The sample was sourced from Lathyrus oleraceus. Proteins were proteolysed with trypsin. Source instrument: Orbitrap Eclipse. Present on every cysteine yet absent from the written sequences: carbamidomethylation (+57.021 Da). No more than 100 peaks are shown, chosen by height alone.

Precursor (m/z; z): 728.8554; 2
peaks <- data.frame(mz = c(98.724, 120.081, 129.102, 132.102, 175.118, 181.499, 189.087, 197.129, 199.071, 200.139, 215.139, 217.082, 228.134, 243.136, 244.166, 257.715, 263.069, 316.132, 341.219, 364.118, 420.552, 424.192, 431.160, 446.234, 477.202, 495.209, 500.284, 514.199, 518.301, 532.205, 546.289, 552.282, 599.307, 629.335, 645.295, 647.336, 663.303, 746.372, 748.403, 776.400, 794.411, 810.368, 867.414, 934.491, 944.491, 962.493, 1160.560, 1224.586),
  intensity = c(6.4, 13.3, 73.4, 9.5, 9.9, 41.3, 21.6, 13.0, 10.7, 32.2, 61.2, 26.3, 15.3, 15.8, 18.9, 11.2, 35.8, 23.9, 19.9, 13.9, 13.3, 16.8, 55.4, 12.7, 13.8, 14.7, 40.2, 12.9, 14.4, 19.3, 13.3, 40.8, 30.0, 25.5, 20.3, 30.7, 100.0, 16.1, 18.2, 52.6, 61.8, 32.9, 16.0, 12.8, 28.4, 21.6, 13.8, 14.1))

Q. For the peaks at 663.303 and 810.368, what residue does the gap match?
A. The difference is 147.065, which corresponds to phenylalanine (F), residue mass 147.068.

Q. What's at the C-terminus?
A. Leucine or isoleucine [L/I].

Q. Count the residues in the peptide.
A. 12 residues in total.

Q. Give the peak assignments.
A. 132.102 = y1, 495.209 = y4, 663.303 = y6, 810.368 = y7, 243.136 = b2, 518.301 = b4, 647.336 = b5, 794.411 = b6, 446.234 = b7 2+, 962.493 = b8, 477.202 = y4-H2O, 599.307 = y6-CH4SO, 645.295 = y6-H2O, 746.372 = y7-CH4SO, 500.284 = b4-H2O, 629.335 = b5-H2O, 776.400 = b6-H2O, 944.491 = b8-H2O, 1160.560 = b10-CH4SO, 215.139 = a2, 189.087 = internal DT-CO, 199.071 = internal DT-H2O, 217.082 = internal DT, 263.069 = internal M(+15.99)D, 316.132 = internal PAM(+15.99), 364.118 = internal M(+15.99)DT, 431.160 = internal PAM(+15.99)D, 532.205 = internal PAM(+15.99)DT, 552.282 = internal KFEF, 120.081 = imm. F

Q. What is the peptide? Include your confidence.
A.
* EIKFEFPAM(+15.99)DTL (confidence 0.99)

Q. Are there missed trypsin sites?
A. The number of missed sites is 1: after K3.

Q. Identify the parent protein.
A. Ribulose bisphosphate carboxylase large chain (rbcL, P04717, Pisum sativum), residues 464 to 475 (not unique: other genes encoding it, 1).